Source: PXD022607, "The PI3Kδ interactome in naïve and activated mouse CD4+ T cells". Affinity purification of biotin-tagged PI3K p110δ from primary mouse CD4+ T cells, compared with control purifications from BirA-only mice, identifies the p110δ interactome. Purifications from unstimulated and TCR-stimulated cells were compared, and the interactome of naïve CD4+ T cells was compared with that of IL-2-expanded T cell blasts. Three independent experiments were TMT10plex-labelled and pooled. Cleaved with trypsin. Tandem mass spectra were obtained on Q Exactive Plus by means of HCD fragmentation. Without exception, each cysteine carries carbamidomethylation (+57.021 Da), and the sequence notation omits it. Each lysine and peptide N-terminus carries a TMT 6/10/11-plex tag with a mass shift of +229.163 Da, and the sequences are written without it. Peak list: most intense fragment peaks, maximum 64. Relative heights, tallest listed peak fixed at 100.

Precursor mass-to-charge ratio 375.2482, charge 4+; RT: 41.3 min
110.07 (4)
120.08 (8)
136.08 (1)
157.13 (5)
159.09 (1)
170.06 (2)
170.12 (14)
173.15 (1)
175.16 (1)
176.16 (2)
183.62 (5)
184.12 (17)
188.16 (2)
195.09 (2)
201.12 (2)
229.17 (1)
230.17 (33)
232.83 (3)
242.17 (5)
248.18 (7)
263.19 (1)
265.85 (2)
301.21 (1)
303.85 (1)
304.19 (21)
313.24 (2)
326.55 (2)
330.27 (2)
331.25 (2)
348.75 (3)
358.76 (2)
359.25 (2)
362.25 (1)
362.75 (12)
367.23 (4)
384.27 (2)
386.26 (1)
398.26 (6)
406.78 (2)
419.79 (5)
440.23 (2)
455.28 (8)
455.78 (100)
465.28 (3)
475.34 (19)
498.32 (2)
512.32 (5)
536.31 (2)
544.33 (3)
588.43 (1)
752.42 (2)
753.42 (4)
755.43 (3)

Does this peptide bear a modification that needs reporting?
None.

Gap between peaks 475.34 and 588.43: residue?
The match is leucine or isoleucine (L/I): gap 113.09, residue mass 113.08.

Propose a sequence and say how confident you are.
HKADIVK
Reliability: fairly high, 95%

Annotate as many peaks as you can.
110.07 = immonium H, 184.12 = b1++, 230.17 = tag ion, 242.17 = b2+++, 265.85 = b3+++, 304.19 = b4+++, 359.25 = y1-NH3, 362.75 = b2++, 367.23 = b1, 398.26 = b3++, 455.78 = b4++, 475.34 = y2, 512.32 = b5++, 544.33 = internal-KAD, 588.43 = y3